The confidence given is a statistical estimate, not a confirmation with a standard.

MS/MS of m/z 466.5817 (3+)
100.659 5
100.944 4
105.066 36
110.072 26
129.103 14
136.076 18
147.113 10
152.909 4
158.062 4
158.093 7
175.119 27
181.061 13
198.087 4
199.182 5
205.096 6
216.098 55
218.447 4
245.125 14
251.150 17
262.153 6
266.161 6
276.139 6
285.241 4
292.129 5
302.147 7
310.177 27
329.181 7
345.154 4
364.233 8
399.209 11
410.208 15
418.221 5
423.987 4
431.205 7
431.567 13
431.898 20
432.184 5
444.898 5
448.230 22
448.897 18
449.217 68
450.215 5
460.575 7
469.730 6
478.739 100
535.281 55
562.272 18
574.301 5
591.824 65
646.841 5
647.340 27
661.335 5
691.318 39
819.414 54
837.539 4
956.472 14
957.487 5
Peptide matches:
1) SQILHKEYHSR (confidence 0.50)
2) SQLLHKEYHSR (confidence 0.50)
These differ only by I and L, which have the same mass.
Annotated peaks for the first candidate: y1 175.119 | y2 262.153 | y3 399.209 | y4 562.272 | y5 691.318 | y6 819.414 | y6^2 410.208 | y7 956.472 | y7^2 478.739 | y8^2 535.281 | y9^2 591.824 | b2 216.098 | b3 329.181 | y1-NH3 158.093 | y2-NH3 245.125 | y7-H2O^2 469.730 | y10-H2O^2 646.841 | y10-NH3^2 647.340 | b2-H2O 198.087 | precursor-H2O^3 460.575 | int. LH 251.150 | int. HK 266.161 | int. ILH 364.233 | immonium H 110.072 | immonium Y 136.076

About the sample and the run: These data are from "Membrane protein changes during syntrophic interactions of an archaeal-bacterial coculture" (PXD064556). Organisms in this study: Nitratidesulfovibrio vulgaris str. Hildenborough and Methanococcus maripaludis S2. Sample conditions: treatment: monoculture; material: whole cells; medium: CCMA medium, anaerobic, 37 °C; time: stationary phase. Peptides were generated by digestion with trypsin. Setup: Orbitrap Exploris 480, HCD.